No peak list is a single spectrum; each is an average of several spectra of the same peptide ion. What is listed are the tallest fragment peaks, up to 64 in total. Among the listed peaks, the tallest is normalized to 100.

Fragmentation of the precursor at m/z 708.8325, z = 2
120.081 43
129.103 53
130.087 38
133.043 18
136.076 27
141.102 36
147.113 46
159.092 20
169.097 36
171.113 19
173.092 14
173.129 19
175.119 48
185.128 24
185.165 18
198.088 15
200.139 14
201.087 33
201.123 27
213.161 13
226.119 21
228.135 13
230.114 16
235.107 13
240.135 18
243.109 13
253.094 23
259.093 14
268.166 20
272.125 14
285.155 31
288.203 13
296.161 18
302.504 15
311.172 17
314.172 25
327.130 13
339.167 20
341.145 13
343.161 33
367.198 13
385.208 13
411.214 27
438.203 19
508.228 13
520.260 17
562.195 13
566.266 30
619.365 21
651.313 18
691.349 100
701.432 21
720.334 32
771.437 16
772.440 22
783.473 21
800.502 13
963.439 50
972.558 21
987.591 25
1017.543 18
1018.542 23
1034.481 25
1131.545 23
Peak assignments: y1-H2O = 129.103, y1-NH3 = 130.087, y1 = 147.113, Imm-W = 159.092, y4 = 520.260, y10++ = 566.266, y6 = 720.334, y8 = 963.439, y9 = 1034.481, y10 = 1131.545
First choice: GDLPAGWAENMQK
Conf.: 98%
Formula: C61H93N17O20S
Intensity explained: 22%
Backbone bonds with an ion: 6 of 12
Order not fixed by the main ion series: G1-L3, G6-W7, A8-E9, N10-Q12

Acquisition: The sample was taken from Escherichia coli. Which fragmentation method? HCD.